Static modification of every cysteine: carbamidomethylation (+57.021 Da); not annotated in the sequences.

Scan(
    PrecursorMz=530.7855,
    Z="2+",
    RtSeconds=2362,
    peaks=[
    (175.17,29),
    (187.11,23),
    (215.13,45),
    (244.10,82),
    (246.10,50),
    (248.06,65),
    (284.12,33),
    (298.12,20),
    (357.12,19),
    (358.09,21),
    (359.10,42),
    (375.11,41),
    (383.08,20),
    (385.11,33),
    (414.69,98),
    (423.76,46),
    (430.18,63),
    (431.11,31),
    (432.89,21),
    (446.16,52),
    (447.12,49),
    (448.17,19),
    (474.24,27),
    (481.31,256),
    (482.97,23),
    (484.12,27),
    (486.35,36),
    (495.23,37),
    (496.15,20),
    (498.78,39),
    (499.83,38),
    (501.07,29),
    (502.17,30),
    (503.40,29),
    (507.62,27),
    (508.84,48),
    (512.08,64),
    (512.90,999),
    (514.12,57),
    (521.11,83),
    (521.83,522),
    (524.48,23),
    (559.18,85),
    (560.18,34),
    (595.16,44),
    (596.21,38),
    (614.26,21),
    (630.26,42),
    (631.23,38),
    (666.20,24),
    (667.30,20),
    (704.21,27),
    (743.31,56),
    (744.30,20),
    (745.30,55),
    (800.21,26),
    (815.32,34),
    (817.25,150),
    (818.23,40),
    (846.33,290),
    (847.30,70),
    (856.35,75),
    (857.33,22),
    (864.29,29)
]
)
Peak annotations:
- y1 +R, 175.17
- y2 +A, 246.10
- y3 +L, 359.10
- y4 +A, 430.18
- y5 +E, 559.18
- y6 +A, 630.26
- y7 +D, 745.30
- y8 +T, 846.33
- b2 +LT, 215.13
- b5 +TDA, 502.17
- b6 +E, 631.23
- b8 +AL, 815.32
- y8-18^2, 414.69
- b3-18, 298.12
- b5-18, 484.12
- a2, 187.11
- parent-18^2, 521.83
- y5 isotope, 560.18
- y8 isotope, 847.30
Ranking:
1. LTTDAEALAR (confident)
Elemental formula: C44H77N13O17
Theoretical neutral mass: 1059.5560 Da
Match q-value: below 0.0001
Protein: HTH-type transcriptional regulator YhaJ (yhaJ, P67661)
Position in protein: 84-93
Organism: Escherichia coli

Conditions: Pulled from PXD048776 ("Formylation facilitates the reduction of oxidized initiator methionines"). Species of origin: Escherichia coli. In vitro reduction of oxidized formylated substrate by MsrA or MsrB; peptides analysed on a 30 cm C18 nanoLC column with an Easy nLC-1200 coupled to an Orbitrap Fusion Lumos, positive mode, data-dependent acquisition with CID ion-trap MS2. Sample details: method: C18 nanoLC, Orbitrap Fusion Lumos, positive mode, DDA CID. Digestion protease: trypsin. Fragmentation method: CID. Fragment m/z values are accurate only to about 0.5.